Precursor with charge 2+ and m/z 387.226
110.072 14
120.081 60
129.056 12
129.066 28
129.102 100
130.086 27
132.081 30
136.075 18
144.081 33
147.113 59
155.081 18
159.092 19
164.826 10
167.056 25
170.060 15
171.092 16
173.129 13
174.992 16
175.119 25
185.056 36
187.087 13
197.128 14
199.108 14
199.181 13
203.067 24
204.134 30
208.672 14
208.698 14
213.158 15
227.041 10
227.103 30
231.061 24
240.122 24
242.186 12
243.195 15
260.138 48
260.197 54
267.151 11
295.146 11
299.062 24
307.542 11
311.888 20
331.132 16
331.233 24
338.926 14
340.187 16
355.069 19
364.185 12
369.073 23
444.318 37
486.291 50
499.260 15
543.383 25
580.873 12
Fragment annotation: y1-H2O at 129.102 | y1-NH3 at 130.086 | y1 at 147.113 | a2 at 203.067 | b2 at 231.061 | y2-H2O at 242.186 | y2 at 260.197 | y3 at 331.233 | y4 at 444.318 | y5 at 543.383
Hits: {"DDVLAIK": "98%"}
Modified residues: none | Formula: C34H60N8O12 | Explained intensity: 30% | Measured neutral mass: 772.437 Da | Order not shown by the fragments: none

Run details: The proteins were cleaved with trypsin. Measured on Q Exactive (HCD).